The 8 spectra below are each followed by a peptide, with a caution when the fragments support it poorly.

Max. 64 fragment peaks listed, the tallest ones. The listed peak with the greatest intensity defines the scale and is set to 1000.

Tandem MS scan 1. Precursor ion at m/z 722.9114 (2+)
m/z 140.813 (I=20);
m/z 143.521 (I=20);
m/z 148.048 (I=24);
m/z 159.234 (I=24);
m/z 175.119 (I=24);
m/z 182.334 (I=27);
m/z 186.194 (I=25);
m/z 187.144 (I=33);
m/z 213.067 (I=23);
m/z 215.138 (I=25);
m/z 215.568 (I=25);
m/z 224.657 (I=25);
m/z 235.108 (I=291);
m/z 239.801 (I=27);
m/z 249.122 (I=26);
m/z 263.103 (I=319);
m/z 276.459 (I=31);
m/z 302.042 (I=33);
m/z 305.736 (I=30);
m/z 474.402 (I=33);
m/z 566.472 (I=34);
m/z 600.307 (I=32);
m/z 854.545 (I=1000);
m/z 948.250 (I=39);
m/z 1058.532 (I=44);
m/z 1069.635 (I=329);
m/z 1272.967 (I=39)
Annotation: 175.119 -> y1+ +R | 854.545 -> y8+ | 1069.635 -> y10+ +SQ | 263.103 -> b2+ +DF | 235.108 -> a2+
Top hit: DFLSQPSLGLLVR (very likely)

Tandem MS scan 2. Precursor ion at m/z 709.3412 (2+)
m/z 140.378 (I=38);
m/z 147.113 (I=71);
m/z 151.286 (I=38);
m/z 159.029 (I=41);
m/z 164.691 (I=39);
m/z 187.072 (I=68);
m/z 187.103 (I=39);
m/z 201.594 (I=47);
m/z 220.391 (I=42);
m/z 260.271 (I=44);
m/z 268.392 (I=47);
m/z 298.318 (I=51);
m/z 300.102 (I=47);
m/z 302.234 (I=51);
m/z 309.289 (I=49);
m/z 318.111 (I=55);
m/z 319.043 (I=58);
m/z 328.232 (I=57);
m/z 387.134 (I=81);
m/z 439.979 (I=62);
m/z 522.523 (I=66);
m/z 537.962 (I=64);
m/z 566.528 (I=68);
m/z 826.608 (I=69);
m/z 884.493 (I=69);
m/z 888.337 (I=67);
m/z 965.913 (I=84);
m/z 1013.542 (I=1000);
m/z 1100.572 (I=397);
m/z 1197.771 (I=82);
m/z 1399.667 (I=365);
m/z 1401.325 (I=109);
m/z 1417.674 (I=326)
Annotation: 147.113 -> y1+ +K | 1013.542 -> y9+ | 1100.572 -> y10+ +S | 187.072 -> b2+ +EG | 318.111 -> b3+ +M | 300.102 -> b3-H2O+ | 387.134 -> b4-H2O+ | 1417.674 -> p+
Top hit: EGMSPSEKPAWAK (very likely)

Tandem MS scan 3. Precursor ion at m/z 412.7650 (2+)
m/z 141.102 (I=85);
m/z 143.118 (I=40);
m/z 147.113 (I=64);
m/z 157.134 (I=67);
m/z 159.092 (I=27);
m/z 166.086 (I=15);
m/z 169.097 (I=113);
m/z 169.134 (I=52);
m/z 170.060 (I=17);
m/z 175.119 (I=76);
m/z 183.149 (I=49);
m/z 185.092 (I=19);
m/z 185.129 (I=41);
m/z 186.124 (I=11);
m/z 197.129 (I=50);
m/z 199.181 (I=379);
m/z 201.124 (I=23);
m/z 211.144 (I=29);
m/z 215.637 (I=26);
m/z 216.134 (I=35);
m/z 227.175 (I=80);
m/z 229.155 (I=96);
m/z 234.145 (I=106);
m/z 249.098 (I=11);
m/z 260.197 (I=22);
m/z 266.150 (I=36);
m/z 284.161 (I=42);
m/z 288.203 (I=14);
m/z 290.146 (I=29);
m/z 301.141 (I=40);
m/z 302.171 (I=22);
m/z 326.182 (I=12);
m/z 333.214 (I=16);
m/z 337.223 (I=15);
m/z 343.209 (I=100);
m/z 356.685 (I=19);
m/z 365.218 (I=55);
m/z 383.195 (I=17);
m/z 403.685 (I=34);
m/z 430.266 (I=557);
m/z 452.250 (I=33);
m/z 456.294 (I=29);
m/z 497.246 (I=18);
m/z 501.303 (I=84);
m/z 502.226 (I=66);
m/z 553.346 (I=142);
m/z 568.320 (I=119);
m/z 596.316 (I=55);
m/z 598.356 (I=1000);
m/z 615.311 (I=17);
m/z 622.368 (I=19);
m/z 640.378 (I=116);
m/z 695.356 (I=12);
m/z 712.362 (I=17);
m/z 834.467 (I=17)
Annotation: 147.113 -> y1+ +K | 234.145 -> y2+ +S | 333.214 -> y3+ +V | 430.266 -> y4+ +P | 215.637 -> y4++ | 501.303 -> y5+ +A | 598.356 -> y6+ +P | 227.175 -> b2+ +LL | 216.134 -> y2-H2O+ | 199.181 -> a2+ | 141.102 -> internal PA-CO | 169.097 -> internal PA | 169.134 -> internal PV-CO | 183.149 -> internal LP-CO | 197.129 -> internal PV | 211.144 -> internal LP | 266.150 -> internal PAP | 284.161 -> internal PVS | 365.218 -> internal PAPV | 452.250 -> internal PAPVS
Top hit: LLPAPVSK (near certain)

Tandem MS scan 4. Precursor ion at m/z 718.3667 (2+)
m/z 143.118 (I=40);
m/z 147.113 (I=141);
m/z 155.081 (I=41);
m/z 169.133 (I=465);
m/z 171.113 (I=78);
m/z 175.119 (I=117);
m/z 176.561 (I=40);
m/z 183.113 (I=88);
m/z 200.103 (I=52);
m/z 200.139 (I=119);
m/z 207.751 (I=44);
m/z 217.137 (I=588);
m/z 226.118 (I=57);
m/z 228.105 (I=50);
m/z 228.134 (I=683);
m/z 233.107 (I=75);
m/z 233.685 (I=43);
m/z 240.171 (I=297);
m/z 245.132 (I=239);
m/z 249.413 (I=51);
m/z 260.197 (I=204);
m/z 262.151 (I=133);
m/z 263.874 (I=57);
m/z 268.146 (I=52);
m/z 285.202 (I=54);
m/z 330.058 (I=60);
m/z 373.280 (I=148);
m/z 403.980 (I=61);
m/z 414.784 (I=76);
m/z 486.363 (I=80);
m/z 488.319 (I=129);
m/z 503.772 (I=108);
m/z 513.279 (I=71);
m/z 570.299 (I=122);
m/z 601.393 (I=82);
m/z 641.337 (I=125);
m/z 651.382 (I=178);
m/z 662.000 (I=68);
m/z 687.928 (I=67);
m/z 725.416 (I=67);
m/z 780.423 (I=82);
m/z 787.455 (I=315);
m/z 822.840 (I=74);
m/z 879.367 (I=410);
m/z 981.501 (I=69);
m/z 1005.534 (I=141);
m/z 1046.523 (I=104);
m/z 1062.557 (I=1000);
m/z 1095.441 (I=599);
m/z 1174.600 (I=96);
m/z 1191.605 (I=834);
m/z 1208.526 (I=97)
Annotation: 175.119 -> y1+ +R | 262.151 -> y2+ +S | 488.319 -> y4+ +LL | 651.382 -> y5+ +Y | 780.423 -> y6+ +E | 1005.534 -> y8+ +PQ | 1062.557 -> y9+ +G | 1191.605 -> y10+ +E | 245.132 -> b2+ +IM | 217.137 -> a2+
Top hit: IMEGPQEYLLSR (near certain)

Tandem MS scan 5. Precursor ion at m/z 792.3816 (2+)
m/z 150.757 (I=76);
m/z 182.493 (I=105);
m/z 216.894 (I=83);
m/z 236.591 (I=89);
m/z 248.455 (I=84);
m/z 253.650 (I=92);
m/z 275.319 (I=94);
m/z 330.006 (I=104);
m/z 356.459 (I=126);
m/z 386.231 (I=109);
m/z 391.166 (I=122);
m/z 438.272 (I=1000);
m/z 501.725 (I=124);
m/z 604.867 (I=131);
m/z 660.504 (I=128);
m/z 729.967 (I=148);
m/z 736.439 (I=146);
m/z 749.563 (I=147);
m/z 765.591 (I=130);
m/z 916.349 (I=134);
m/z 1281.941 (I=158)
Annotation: 438.272 -> y4+ | 736.439 -> y8+
Top hit: SEGTSEQEGVAAPPPK (toss-up)

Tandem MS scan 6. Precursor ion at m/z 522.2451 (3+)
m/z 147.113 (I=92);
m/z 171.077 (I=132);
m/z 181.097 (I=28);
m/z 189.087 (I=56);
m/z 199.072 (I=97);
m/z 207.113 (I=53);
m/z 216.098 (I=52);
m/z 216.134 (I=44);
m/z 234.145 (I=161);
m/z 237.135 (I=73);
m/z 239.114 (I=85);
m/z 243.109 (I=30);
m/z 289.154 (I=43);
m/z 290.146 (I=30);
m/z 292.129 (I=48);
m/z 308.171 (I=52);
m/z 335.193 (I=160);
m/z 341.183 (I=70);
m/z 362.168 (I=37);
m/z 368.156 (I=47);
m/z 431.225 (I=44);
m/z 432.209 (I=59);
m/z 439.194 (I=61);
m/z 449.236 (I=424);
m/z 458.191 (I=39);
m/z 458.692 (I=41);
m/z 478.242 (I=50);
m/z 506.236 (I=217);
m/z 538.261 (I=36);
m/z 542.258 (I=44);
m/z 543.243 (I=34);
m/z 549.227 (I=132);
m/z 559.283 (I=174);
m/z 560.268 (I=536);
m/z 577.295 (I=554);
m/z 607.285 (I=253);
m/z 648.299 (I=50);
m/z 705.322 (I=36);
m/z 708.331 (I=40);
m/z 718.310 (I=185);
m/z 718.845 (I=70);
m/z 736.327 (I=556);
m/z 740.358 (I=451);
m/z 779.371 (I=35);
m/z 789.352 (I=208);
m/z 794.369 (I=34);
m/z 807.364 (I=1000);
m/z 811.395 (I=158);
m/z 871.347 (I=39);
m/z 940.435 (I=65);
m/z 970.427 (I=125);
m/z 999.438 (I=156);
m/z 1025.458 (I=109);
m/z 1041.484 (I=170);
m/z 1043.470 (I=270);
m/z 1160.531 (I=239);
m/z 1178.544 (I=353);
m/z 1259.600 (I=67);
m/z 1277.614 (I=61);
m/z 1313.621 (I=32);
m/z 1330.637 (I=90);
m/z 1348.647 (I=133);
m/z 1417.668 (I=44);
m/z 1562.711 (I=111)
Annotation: 147.113 -> y1+ +K | 234.145 -> y2+ +S | 335.193 -> y3+ +T | 449.236 -> y4+ +N | 577.295 -> y5+ +Q | 289.154 -> y5++ | 740.358 -> y6+ +Y | 811.395 -> y7+ +A | 940.435 -> y8+ +E | 1041.484 -> y9+ +T | 1178.544 -> y10+ +H | 1277.614 -> y11+ +V | 1348.647 -> y12+ +A | 216.134 -> y2-H2O+ | 431.225 -> y4-H2O+ | 432.209 -> y4-NH3+ | 559.283 -> y5-H2O+ | 560.268 -> y5-NH3+ | 362.168 -> y6-NH3++ | 794.369 -> y7-NH3+ | 1160.531 -> y10-H2O+ | 1259.600 -> y11-H2O+ | 1330.637 -> y12-H2O+ | 1417.668 -> y13-H2O+ | 199.072 -> b2-H2O+ | 506.236 -> b5-H2O+ | 607.285 -> b6-H2O+ | 736.327 -> b7-H2O+ | 807.364 -> b8-H2O+ | 970.427 -> b9-H2O+ | 189.087 -> a2+ | 216.098 -> internal NT | 237.135 -> internal VH | 239.114 -> internal HT | 243.109 -> internal QN | 292.129 -> internal YQ | 308.171 -> internal AVH | 368.156 -> internal HTE | 439.194 -> internal HTEA
Top hit: ESAVHTEAYQNTSK (near certain)

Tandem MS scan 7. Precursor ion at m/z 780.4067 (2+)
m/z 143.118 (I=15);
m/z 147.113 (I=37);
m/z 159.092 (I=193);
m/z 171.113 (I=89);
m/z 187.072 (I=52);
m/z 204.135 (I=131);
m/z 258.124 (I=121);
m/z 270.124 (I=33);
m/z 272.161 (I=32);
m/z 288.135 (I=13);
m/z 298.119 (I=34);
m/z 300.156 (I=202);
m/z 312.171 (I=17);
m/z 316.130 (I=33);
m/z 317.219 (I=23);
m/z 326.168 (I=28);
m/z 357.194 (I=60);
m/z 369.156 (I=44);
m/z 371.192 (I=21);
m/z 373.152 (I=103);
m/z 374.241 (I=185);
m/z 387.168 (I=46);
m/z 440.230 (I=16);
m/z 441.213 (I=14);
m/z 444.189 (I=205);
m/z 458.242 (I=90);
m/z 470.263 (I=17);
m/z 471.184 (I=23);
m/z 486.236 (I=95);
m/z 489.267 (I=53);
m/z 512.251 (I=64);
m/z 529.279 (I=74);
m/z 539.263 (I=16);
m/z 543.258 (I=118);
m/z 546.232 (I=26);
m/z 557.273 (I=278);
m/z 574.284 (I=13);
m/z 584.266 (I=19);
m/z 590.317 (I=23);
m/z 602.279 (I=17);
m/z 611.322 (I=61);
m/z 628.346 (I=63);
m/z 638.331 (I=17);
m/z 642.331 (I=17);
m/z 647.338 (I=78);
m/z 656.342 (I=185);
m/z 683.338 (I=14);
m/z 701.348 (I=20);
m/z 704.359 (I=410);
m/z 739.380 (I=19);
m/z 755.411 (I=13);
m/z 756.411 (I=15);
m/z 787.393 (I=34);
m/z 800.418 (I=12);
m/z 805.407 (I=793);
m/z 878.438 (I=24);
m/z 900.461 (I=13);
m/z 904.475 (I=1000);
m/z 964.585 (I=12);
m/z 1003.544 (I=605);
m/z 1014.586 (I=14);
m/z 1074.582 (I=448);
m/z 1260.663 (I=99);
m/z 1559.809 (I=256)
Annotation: 147.113 -> y1+ +K | 204.135 -> y2+ +G | 317.219 -> y3+ +I | 374.241 -> y4+ +G | 489.267 -> y5+ +D | 590.317 -> y6+ +T | 647.338 -> y7+ +G | 704.359 -> y8+ +G | 805.407 -> y9+ +T | 904.475 -> y10+ +V | 1003.544 -> y11+ +V | 1074.582 -> y12+ +A | 1260.663 -> y13+ +W | 171.113 -> b2+ +LG | 300.156 -> b3+ +E | 486.236 -> b4+ +W | 557.273 -> b5+ +A | 656.342 -> b6+ +V | 755.411 -> b7+ +V | 787.393 -> y9-H2O+ | 529.279 -> y12-NH3++ | 539.263 -> b5-H2O+ | 638.331 -> b6-H2O+ | 143.118 -> a2+ | 272.161 -> a3+ | 458.242 -> a4+ | 628.346 -> a6+ | 1559.809 -> p+ | 187.072 -> internal GE | 258.124 -> internal WA | 288.135 -> internal EW-CO | 298.119 -> internal EW-H2O | 316.130 -> internal EW | 357.194 -> internal WAV | 369.156 -> internal EWA-H2O | 373.152 -> internal GEW | 387.168 -> internal EWA | 444.189 -> internal GEWA | 159.092 -> immonium W
Top hit: LGEWAVVTGGTDGIGK (near certain)

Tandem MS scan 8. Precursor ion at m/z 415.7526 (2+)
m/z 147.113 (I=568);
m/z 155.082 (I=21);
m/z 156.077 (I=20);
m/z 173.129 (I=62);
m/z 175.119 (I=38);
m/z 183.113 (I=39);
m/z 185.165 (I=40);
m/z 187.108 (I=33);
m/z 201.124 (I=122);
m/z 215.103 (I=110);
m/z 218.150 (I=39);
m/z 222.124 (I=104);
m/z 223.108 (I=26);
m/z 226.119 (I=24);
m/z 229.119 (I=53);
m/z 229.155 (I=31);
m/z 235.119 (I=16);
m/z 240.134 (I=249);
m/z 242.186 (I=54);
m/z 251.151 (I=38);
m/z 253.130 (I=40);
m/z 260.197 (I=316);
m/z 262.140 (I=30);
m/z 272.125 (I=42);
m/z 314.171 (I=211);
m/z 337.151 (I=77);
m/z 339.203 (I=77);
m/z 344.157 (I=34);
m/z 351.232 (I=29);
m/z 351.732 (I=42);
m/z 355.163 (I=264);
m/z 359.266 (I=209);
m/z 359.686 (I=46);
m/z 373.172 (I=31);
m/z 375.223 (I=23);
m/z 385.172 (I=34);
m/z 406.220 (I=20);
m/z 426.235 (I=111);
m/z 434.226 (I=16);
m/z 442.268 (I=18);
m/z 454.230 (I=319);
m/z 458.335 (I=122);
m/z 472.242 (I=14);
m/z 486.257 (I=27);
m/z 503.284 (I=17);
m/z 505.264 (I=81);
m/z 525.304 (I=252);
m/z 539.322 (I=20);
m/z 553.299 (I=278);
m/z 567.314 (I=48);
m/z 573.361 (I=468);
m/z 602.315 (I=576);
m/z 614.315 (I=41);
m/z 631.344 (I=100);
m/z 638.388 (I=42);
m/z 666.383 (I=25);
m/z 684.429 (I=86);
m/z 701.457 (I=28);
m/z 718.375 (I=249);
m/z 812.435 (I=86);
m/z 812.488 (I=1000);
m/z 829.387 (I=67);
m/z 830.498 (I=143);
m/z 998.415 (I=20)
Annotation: 147.113 -> y1+ +K | 260.197 -> y2+ +I | 359.266 -> y3+ +V | 458.335 -> y4+ +V | 573.361 -> y5+ +D | 701.457 -> y6+ +K | 351.232 -> y6++ | 373.172 -> b3+ +EKD | 472.242 -> b4+ +V | 242.186 -> y2-H2O+ | 684.429 -> y6-NH3+ | 240.134 -> b2-H2O+ | 355.163 -> b3-H2O+ | 454.230 -> b4-H2O+ | 553.299 -> b5-H2O+ | 666.383 -> b6-H2O+ | 830.498 -> p+ | 187.108 -> internal DV-CO | 215.103 -> internal DV | 314.171 -> internal DVV | 442.268 -> internal KDVV
Top hit: EKDVVIK (near certain)

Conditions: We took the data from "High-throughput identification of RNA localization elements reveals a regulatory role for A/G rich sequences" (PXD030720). The biological material was derived from Mus musculus. Enzyme used for proteolysis: trypsin. Recorded on Q Exactive HF. Fragment peaks have been charge-reduced to 1+ wherever their charge could be determined.